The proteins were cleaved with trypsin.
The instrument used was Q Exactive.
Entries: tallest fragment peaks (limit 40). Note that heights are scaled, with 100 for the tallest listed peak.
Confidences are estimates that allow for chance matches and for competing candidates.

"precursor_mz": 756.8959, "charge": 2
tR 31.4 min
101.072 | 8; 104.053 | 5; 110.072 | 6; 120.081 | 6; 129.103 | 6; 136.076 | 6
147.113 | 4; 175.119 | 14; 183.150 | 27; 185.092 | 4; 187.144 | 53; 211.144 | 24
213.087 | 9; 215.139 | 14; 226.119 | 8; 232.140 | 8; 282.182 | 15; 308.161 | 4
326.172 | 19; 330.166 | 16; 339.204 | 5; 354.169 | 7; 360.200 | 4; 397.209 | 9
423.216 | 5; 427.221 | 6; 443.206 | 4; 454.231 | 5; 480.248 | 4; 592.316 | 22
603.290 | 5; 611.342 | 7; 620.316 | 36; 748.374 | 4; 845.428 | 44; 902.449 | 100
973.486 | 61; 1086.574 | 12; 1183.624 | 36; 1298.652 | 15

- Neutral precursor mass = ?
  The m/z less the proton mass (1.00728), all multiplied by 2, is 1511.777 Da.

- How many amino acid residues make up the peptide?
  Peptide length = 14 residues.

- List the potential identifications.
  {"TIDPLAGPQPYQGR": 0.99}

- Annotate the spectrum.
  y1 = 175.119 | y2 = 232.140 | y3 = 360.200 | y5 = 620.316 | y6 = 748.374 | y7 = 845.428 | y7^2+ = 423.216 | y8 = 902.449 | y9 = 973.486 | y10 = 1086.574 | y11 = 1183.624 | y11^2+ = 592.316 | y12 = 1298.652 | b2 = 215.139 | b3 = 330.166 | b4 = 427.221 | b6 = 611.342 | y5-NH3 = 603.290 | a2 = 187.144 | PL-CO internal = 183.150 | DP-CO internal = 185.092 | PL internal = 211.144 | DP internal = 213.087 | PQ internal = 226.119 | PLA internal = 282.182 | IDP internal = 326.172 | PLAG internal = 339.204 | DPLA internal = 397.209 | imm. Q = 101.072 | imm. Y = 136.076